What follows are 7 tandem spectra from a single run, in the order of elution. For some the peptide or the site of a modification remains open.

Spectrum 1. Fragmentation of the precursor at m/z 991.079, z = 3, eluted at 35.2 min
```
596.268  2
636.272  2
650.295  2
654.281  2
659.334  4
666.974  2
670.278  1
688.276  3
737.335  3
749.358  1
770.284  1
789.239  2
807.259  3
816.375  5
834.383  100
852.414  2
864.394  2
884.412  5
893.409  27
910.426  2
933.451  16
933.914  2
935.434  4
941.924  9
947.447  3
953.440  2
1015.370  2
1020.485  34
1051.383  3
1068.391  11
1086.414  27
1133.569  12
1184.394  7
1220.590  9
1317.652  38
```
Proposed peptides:
1. S(ph)PISDNSGC(cam)DAPGNSNPSLSVPSSAESEK isolated at M+1 70%
2. SPIS(ph)DNSGC(cam)DAPGNSNPSLSVPSSAESEK isolated at M+1 15%
3. SPISDNS(ph)GC(cam)DAPGNSNPSLSVPSSAESEK isolated at M+1 5%
The peaks do not settle the modification site.
Fragment ions (first sequence):
```
596.268  2 (b6-H3PO4)
636.272  2 (none)
650.295  2 (y6)
654.281  2 (none)
659.334  4 (y13++)
666.974  2 (none)
670.278  1 (none)
688.276  3 (none)
737.335  3 (y7)
749.358  1 (none)
770.284  1 (none)
789.239  2 (none)
807.259  3 (none)
816.375  5 (y8-H2O)
834.383  100 (y8)
852.414  2 (none)
864.394  2 (none)
884.412  5 (none)
893.409  27 (none)
910.426  2 (none)
933.451  16 (y9)
933.914  2 (none)
935.434  4 (none)
941.924  9 (none)
947.447  3 (none)
953.440  2 (none)
1015.370  2 (b10-H3PO4)
1020.485  34 (y10)
1051.383  3 (none)
1068.391  11 (none)
1086.414  27 (b11-H3PO4)
1133.569  12 (y11)
1184.394  7 (b11)
1220.590  9 (y12)
1317.652  38 (y13)
```

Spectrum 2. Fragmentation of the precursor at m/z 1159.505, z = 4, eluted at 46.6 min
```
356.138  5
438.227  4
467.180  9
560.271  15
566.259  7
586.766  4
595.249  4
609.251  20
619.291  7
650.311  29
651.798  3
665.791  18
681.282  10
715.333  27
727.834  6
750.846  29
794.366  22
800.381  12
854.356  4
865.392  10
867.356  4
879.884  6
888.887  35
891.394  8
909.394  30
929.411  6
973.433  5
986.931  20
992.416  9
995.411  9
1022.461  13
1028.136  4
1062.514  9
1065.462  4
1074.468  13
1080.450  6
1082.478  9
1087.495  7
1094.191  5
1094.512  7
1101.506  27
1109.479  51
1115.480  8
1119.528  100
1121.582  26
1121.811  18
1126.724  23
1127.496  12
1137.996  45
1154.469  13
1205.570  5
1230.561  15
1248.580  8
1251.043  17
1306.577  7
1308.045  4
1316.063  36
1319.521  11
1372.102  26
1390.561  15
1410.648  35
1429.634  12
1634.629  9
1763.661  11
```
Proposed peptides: no confident match

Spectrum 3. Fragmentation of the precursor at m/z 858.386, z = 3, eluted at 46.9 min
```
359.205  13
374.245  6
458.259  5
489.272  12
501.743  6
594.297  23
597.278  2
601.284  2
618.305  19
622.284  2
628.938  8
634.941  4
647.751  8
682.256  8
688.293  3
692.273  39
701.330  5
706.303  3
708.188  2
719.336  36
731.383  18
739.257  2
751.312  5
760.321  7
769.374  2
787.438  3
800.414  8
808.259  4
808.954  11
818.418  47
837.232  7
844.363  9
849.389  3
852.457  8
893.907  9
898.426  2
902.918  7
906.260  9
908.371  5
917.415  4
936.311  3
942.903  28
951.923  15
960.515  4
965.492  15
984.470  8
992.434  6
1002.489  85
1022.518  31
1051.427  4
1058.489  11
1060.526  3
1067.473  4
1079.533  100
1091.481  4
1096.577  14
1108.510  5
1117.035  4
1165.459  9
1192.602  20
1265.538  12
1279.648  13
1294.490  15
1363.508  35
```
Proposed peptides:
1. SSALVS(ph)SHSDNESLGGFSIEDVQK 40%
2. SSALVSSHS(ph)DNESLGGFSIEDVQK 35%
3. SSALVSS(ph)HSDNESLGGFSIEDVQK 20%
The peaks do not settle the modification site.
Fragment ions (first sequence):
```
359.205  13 (none)
374.245  6 (y3)
458.259  5 (b5)
489.272  12 (y4)
501.743  6 (none)
594.297  23 (none)
597.278  2 (none)
601.284  2 (y5-NH3)
618.305  19 (y5)
622.284  2 (none)
628.938  8 (none)
634.941  4 (none)
647.751  8 (b12++)
682.256  8 (b13-H2O++)
688.293  3 (none)
692.273  39 (none)
701.330  5 (none)
706.303  3 (none)
708.188  2 (none)
719.336  36 (none)
731.383  18 (y6)
739.257  2 (none)
751.312  5 (none)
760.321  7 (none)
769.374  2 (none)
787.438  3 (none)
800.414  8 (y7-H2O)
808.259  4 (none)
808.954  11 (none)
818.418  47 (y7)
837.232  7 (none)
844.363  9 (none)
849.389  3 (none)
852.457  8 (none)
893.907  9 (none)
898.426  2 (none)
902.918  7 (none)
906.260  9 (none)
908.371  5 (none)
917.415  4 (none)
936.311  3 (none)
942.903  28 (none)
951.923  15 (none)
960.515  4 (none)
965.492  15 (y8)
984.470  8 (none)
992.434  6 (none)
1002.489  85 (none)
1022.518  31 (y9)
1051.427  4 (b10)
1058.489  11 (none)
1060.526  3 (none)
1067.473  4 (b11-H3PO4)
1079.533  100 (y10)
1091.481  4 (none)
1096.577  14 (none)
1108.510  5 (none)
1117.035  4 (none)
1165.459  9 (b11)
1192.602  20 (y11)
1265.538  12 (none)
1279.648  13 (y12)
1294.490  15 (b12)
1363.508  35 (b13-H2O)
```

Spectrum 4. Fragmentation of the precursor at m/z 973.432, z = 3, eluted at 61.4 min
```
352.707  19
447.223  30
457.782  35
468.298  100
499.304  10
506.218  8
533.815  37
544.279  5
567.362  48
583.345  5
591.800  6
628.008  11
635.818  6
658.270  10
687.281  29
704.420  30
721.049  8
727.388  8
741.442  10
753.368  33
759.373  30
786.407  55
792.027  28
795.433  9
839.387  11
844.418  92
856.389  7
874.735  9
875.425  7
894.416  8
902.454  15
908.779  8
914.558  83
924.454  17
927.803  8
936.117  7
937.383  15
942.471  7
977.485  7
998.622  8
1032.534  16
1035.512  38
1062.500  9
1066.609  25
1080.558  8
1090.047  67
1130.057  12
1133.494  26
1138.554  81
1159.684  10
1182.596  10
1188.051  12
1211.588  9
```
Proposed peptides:
1. ISYT(ph)PPES(ph)PVPSYASST(ph)PLHVPVPR 25%
2. IS(ph)YTPPES(ph)PVPSYASST(ph)PLHVPVPR 15%
3. ISYT(ph)PPES(ph)PVPSYASS(ph)TPLHVPVPR 10%
4. ISYT(ph)PPES(ph)PVPSYAS(ph)STPLHVPVPR 10%
The peaks do not settle the modification site.
Fragment ions (first sequence):
```
352.707  19 (y6++)
447.223  30 (b4-H3PO4)
457.782  35 (y8++)
468.298  100 (y4)
499.304  10 (y9-H3PO4++)
506.218  8 (none)
533.815  37 (none)
544.279  5 (b5-H3PO4)
567.362  48 (y5)
583.345  5 (none)
591.800  6 (y10++)
628.008  11 (none)
635.818  6 (none)
658.270  10 (none)
687.281  29 (none)
704.420  30 (y6)
721.049  8 (none)
727.388  8 (none)
741.442  10 (none)
753.368  33 (none)
759.373  30 (none)
786.407  55 (none)
792.027  28 (none)
795.433  9 (y15-H3PO4++)
839.387  11 (none)
844.418  92 (y15++)
856.389  7 (none)
874.735  9 (none)
875.425  7 (none)
894.416  8 (none)
902.454  15 (none)
908.779  8 (none)
914.558  83 (y8)
924.454  17 (none)
927.803  8 (none)
936.117  7 (none)
937.383  15 (b8-H3PO4)
942.471  7 (y17++)
977.485  7 (none)
998.622  8 (none)
1032.534  16 (none)
1035.512  38 (none)
1062.500  9 (none)
1066.609  25 (none)
1080.558  8 (none)
1090.047  67 (y20-H3PO4++)
1130.057  12 (none)
1133.494  26 (b10-H3PO4)
1138.554  81 (y21-H3PO4++)
1159.684  10 (none)
1182.596  10 (y10)
1188.051  12 (none)
1211.588  9 (none)
```

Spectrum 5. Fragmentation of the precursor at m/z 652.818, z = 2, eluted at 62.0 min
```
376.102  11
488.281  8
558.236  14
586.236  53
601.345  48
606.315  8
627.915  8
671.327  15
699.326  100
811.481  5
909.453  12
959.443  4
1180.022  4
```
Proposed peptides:
1. HAS(ph)PILPITEF 85%
Modifications: phosphorylation on S3; Formula: C58H90N13O19P; Calculated monoisotopic mass: 1303.6214 Da; Bond coverage: 4 of 10; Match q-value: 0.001; Order not fixed by the main ion series: H1-S3, P4-I5, P7-I8, T9-F11
Fragment ions:
```
376.102  11 (b3)
488.281  8 (none)
558.236  14 (none)
586.236  53 (b5)
601.345  48 (b6-H3PO4)
606.315  8 (y5)
627.915  8 (none)
671.327  15 (a6)
699.326  100 (b6)
811.481  5 (b8-H3PO4)
909.453  12 (b8)
959.443  4 (none)
1180.022  4 (none)
```

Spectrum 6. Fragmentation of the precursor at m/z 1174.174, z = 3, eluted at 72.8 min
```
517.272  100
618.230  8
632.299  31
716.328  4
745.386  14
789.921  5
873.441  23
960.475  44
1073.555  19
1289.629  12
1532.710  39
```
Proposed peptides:
1. S(ph)PSSDLDTDAEGDDFELLDQSELSQLDPASSR isolated at M+1 55%
2. SPSS(ph)DLDTDAEGDDFELLDQSELSQLDPASSR isolated at M+1 15%
3. SPS(ph)SDLDTDAEGDDFELLDQSELSQLDPASSR isolated at M+1 15%
4. SPSSDLDT(ph)DAEGDDFELLDQSELSQLDPASSR isolated at M+1 5%
The peaks do not settle the modification site.
Fragment ions (first sequence):
```
517.272  100 (y5)
618.230  8 (none)
632.299  31 (y6)
716.328  4 (none)
745.386  14 (y7)
789.921  5 (none)
873.441  23 (y8)
960.475  44 (y9)
1073.555  19 (y10)
1289.629  12 (y12)
1532.710  39 (y14)
```

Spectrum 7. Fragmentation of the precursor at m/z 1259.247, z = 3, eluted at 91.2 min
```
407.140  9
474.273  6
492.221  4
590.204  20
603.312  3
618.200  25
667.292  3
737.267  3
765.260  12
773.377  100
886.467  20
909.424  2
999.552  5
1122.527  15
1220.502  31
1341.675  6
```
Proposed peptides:
1. C(cam)PS(ph)PLFLENVPSIPVEDDESQNNNLLPSDEGLR isolated at M+1 50%
Fragment ions:
```
407.140  9 (none)
474.273  6 (y4)
492.221  4 (none)
590.204  20 (none)
603.312  3 (none)
618.200  25 (none)
667.292  3 (none)
737.267  3 (none)
765.260  12 (none)
773.377  100 (y7)
886.467  20 (y8)
909.424  2 (none)
999.552  5 (y9)
1122.527  15 (none)
1220.502  31 (b10-NH3)
1341.675  6 (y12)
```

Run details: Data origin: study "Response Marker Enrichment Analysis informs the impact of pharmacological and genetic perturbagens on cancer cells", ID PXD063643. The material is from Homo sapiens. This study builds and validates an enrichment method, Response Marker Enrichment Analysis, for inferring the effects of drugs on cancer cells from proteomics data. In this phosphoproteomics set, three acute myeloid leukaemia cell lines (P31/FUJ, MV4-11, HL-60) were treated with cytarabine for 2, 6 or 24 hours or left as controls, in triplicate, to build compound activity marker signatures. Sample details: strain: P31/FUJ; material: acute myeloid leukaemia cell line cells; health: acute myeloid leukaemia; extract: phosphopeptide enrichment (TiO2). For digestion, trypsin was used. Analysis was carried out on Q Exactive.